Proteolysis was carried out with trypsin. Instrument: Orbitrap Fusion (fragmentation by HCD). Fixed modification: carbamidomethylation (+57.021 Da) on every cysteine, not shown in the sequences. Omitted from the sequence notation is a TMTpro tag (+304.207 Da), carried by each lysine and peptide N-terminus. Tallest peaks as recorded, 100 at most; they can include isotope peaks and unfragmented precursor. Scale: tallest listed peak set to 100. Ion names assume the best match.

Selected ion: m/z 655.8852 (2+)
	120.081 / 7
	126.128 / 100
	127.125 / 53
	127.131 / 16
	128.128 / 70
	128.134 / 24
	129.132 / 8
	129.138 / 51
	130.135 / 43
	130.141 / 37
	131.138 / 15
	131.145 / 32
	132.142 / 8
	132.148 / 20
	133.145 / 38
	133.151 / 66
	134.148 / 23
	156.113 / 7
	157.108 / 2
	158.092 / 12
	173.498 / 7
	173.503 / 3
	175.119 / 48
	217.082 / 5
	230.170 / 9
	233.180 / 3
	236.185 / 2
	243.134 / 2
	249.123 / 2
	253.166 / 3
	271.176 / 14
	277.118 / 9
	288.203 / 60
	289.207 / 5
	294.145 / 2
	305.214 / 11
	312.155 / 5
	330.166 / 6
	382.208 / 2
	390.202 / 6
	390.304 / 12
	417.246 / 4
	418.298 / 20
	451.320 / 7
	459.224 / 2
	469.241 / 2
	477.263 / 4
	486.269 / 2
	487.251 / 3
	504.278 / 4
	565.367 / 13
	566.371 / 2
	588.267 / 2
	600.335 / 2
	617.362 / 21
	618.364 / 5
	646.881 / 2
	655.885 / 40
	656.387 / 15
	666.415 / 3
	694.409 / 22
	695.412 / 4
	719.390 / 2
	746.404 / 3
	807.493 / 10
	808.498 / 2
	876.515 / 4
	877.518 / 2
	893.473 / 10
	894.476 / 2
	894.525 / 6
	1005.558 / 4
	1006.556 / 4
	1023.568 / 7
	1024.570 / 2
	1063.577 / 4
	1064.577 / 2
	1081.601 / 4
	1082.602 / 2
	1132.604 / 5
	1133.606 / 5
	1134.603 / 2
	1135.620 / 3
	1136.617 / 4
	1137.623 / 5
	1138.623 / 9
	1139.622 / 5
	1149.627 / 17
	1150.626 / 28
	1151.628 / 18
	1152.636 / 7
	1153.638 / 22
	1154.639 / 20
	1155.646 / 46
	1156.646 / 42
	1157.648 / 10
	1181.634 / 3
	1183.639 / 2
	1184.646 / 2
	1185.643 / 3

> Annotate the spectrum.
imm(F) (120.081), reporter (126.128), reporter (127.125), reporter (127.131), reporter (128.128), reporter (128.134), reporter (129.132), reporter (129.138), reporter (130.135), reporter (130.141), reporter (131.138), reporter (131.145), reporter (132.142), reporter (132.148), reporter (133.145), reporter (133.151), reporter (134.148), y1-H2O (157.108), y1-NH3 (158.092), y1 (175.119), internal SE (217.082), internal EL (243.134), internal FE-CO (249.123), y2-NH3 (271.176), internal FE (277.118), y2 (288.203), y2 iso1 (289.207), whole tag (305.214), internal ELS-H2O (312.155), internal ELS (330.166), internal FEL (390.202), a1 (390.304), y3 (417.246), b1 (418.298), y4-H2O (486.269), y4-NH3 (487.251), y4 (504.278), b2 (565.367), b2 iso1 (566.371), y5-NH3 (600.335), y5 (617.362), y5 iso1 (618.364), prec-H2O++ (646.881), prec++ (655.885), prec++ iso1 (656.387), a3 (666.415), b3 (694.409), b3 iso1 (695.412), y6 (746.404), b4 (807.493), b4 iso1 (808.498), b5-H2O (876.515), b5-H2O iso1 (877.518), y7 (893.473), y7 iso1 (894.476), b5 (894.525), b6-H2O (1005.558), b6-H2O iso1 (1006.556), b6 (1023.568), b6 iso1 (1024.570)

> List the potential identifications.
LFELSELR, firm, 99%